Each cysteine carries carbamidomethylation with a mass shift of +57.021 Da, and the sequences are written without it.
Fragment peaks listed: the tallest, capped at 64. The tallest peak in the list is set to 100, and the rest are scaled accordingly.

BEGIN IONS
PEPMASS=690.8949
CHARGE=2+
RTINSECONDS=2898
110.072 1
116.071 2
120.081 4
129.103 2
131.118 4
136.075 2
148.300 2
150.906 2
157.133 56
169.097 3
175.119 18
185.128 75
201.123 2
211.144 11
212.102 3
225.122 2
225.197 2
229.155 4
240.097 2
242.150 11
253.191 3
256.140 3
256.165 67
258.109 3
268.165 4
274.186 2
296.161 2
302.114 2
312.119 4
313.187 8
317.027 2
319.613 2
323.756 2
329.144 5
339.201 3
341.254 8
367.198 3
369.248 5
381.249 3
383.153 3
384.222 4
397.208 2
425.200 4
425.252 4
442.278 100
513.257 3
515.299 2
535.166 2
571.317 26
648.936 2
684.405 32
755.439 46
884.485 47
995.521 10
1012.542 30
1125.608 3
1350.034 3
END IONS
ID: ALALQEALEPAVR
Assignment confidence: very high
Also possible: none in contention
Formula: C61H105N17O19
Theoretical neutral mass: 1379.7773 Da
Explained intensity: 85%
Bonds covered: 10 of 12
Measured neutral mass: 1379.775 Da
Peaks accounted for:
| m/z | ion |
|---|---|
| 442.28 | y4 |
| 185.13 | b2 |
| 256.17 | b3 |
| 157.13 | a2 |
| 884.49 | y8 |
| 755.44 | y7 |
| 684.41 | y6 |
| 1012.54 | y9 |
| 571.32 | y5 |
| 175.12 | y1 |
| 242.15 | LQ internal |
| 995.52 | y9-17 |
| 341.25 | a4 |
| 313.19 | ALQ internal |
| 329.14 | QEA internal |
| 369.25 | b4 |
| 425.25 | y4-17 |
| 268.17 | PAV internal |
| 169.10 | PA internal |
| 258.11 | QE internal |
| 240.10 | QE-18 internal |
| 274.19 | y2 |
| 397.21 | EPAV internal |

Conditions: Sample species: Homo sapiens. Ions fragmented via HCD.